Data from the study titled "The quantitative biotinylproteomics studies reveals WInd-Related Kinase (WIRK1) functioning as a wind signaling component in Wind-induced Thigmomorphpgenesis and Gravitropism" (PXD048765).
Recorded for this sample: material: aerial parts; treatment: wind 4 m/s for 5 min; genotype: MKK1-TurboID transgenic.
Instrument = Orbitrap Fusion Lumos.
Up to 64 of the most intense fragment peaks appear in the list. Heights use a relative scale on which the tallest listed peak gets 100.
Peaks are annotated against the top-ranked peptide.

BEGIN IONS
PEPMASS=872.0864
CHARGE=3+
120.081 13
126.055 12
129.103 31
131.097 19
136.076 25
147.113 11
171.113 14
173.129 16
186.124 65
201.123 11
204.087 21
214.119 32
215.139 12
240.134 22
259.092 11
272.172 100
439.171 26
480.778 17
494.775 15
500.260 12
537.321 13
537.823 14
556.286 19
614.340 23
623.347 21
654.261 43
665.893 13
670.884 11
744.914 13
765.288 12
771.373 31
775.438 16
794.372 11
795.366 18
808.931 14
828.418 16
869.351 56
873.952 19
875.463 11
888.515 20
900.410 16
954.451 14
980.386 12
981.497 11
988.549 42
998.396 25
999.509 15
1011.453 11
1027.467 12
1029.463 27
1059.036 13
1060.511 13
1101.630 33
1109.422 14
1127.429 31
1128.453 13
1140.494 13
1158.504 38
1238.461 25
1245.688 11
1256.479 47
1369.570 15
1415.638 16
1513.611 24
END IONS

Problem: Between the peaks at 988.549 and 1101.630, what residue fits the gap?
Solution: They sit 113.081 apart, and that matches leucine or isoleucine (L/I) (residue mass 113.084).

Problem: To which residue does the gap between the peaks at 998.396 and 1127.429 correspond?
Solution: The residue mass of glutamate (E) is 129.043, which matches the gap of 129.033.

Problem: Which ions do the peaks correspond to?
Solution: 120.08 (imm. F); 171.11 (internal-IG); 173.13 (internal-SI-28); 186.12 (a2); 201.12 (internal-SI); 214.12 (b2); 259.09 (internal-EE); 272.17 (y2); 439.17 (y3); 494.78 (b8^2); 556.29 (y5-98); 614.34 (b11-18^2); 623.35 (b11^2); 654.26 (y5); 670.88 (b12-18^2); 765.29 (y6-17); 771.37 (y7-98); 808.93 (b14^2); 869.35 (y7); 875.46 (b7); 900.41 (y8-98); 980.39 (y8-18); 988.55 (b8); 998.40 (y8); 1029.46 (y9-98); 1101.63 (b9); 1109.42 (y9-18); 1127.43 (y9); 1158.50 (y10-98); 1238.46 (y10-18); 1245.69 (b11); 1256.48 (y10); 1369.57 (y11); 1415.64 (y13-98); 1513.61 (y13)

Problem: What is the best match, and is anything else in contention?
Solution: NVKKEEFLIGSIEEESQSQS[Phospho]PR
How sure: 0.98